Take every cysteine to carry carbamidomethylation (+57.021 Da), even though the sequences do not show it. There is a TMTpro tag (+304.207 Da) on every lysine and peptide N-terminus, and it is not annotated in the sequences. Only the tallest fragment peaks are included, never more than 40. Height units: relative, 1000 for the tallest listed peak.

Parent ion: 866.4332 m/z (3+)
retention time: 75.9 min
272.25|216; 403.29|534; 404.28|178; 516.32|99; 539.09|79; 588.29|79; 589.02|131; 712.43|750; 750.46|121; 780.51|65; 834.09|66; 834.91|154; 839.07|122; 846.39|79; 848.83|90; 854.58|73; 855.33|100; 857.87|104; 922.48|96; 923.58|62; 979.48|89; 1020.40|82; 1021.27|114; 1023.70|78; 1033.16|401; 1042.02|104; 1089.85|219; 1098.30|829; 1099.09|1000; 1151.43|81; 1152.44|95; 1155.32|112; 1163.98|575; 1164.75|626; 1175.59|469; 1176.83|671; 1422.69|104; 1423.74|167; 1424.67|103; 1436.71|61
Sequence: AESSAGDGPVPYSQGSSSLIMPR (90%)
Modifications: only the fixed ones
Calculated mass: 2596.2764 Da
Precursor mass error: +0.5 ppm
Bond coverage: 9 of 22
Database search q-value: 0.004
Protein's organism: Homo sapiens
Precursor neutral mass: 2596.278 Da
Ions assigned:
272.25|216 y2; 403.29|534 y3; 404.28|178 y3 13C; 516.32|99 y4; 539.09|79 b9(2+); 588.29|79 b10(2+); 589.02|131 ?; 712.43|750 ?; 750.46|121 b5; 780.51|65 ?; 834.09|66 ?; 834.91|154 ?; 839.07|122 ?; 846.39|79 ?; 848.83|90 ?; 854.58|73 b15(2+); 855.33|100 ?; 857.87|104 ?; 922.48|96 b7; 923.58|62 b7 13C; 979.48|89 b8; 1020.40|82 ?; 1021.27|114 ?; 1023.70|78 ?; 1033.16|401 ?; 1042.02|104 ?; 1089.85|219 ?; 1098.30|829 b20(2+); 1099.09|1000 ?; 1151.43|81 ?; 1152.44|95 ?; 1155.32|112 ?; 1163.98|575 b21(2+); 1164.75|626 ?; 1175.59|469 b10; 1176.83|671 ?; 1422.69|104 y13; 1423.74|167 ?; 1424.67|103 ?; 1436.71|61 ?

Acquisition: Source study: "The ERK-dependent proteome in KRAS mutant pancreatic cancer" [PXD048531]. The sample analysed here came from Homo sapiens. The study maps ERK-dependent protein and phosphosite changes in KRAS mutant pancreatic cancer cell lines treated with the selective ERK1/2 inhibitor SCH772984 or DMSO for 1 and 24 h. Each cell line forms one TMTpro 16-plex set (quadruplicates per condition and time), fractionated by high-pH reversed phase and analysed for global proteome and Fe-NTA/TiO2-enriched phosphoproteome. The sample: material: cultured cells; health: pancreatic ductal adenocarcinoma (KRAS mutant); extract: total peptides (global proteome); multiplexed conditions: SCH772984 1 uM vs vehicle (DMSO), 1 h and 24 h; fraction: 16. The proteins underwent trypsin digestion. Spectra were acquired by CID fragmentation; the instrument was Orbitrap Fusion Lumos. Fragments were measured at unit resolution, so match them within 0.5 m/z.